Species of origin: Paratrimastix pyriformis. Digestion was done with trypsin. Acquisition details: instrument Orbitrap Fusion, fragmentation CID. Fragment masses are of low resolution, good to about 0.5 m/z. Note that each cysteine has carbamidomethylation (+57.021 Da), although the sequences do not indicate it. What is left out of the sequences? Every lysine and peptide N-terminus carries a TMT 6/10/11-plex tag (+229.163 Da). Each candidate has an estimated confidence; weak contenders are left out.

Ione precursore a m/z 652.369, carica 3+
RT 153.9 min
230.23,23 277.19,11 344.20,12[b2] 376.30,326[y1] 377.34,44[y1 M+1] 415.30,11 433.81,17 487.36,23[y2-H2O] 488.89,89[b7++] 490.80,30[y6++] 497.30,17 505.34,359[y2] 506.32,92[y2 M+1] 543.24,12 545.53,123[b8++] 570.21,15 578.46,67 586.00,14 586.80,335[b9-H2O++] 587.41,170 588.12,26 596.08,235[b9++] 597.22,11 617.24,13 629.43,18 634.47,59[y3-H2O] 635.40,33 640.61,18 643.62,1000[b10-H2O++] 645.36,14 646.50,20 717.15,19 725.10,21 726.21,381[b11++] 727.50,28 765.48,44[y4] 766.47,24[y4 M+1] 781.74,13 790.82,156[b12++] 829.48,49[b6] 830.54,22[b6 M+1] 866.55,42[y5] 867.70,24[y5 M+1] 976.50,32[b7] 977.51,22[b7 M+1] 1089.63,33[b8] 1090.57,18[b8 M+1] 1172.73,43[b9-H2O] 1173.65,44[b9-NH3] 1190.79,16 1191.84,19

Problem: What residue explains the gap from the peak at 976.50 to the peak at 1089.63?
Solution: Gap: 113.13 | Match: leucine or isoleucine (L/I) | Residue mass: 113.08

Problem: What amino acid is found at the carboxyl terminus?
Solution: Lysine [K].

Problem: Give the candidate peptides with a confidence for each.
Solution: {"GGLDEQFLTLFEK": 0.99}

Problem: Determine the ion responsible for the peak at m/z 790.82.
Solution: The ion at m/z 790.82 is b12++, corresponding to the first 12 residues (GGLDEQFLTLFE), charge 2+.

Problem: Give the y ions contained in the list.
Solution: y1, y2, y4, y5 and y6.

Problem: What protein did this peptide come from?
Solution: E3 ubiquitin-protein ligase HERC2 (PAPYR_6903, A0ABQ8UH86), residues 792 to 804.

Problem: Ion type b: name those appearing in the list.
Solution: b2, b6, b7, b8, b9, b11 and b12.